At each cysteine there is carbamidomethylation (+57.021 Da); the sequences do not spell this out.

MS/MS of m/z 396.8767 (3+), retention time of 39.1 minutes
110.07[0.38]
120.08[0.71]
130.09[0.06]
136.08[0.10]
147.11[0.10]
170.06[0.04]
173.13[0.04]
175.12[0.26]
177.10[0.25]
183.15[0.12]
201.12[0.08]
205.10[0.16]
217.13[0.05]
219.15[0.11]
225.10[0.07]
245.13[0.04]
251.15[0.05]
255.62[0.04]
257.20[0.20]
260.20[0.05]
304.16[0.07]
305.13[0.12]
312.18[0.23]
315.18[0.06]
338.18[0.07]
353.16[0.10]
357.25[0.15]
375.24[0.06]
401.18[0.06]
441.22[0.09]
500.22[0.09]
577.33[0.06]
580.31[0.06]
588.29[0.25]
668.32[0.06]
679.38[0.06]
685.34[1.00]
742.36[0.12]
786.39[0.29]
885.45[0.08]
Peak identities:
- imm H, 110.07
- imm F, 120.08
- internal VT-28, 173.13
- y1, 175.12
- internal GF-28, 177.10
- internal VT, 201.12
- internal GF, 205.10
- internal PF-28, 217.13
- internal PF, 245.13
- b3, 304.16
- y2, 312.18
- y3, 441.22
- y4, 588.29
- y5-17, 668.32
- y5, 685.34
- y6, 786.39
- y7, 885.45
Possible sequences:
1) VGFVTPFEHR: almost certain, 99%
Elemental formula: C56H81N15O14 | Precursor error: -0.4 ppm | Explained intensity: 67% | Bonds covered: 7 of 9 | Source protein: Vitellogenin (Vg, Q868N5) | Protein positions: 980-989 | Organism: Apis mellifera | Order not shown by the fragments: V1-F3

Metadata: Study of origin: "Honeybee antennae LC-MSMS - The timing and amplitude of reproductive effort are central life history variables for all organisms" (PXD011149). Species sampled: Apis mellifera. Protein cleavage by trypsin. Source instrument: Q Exactive.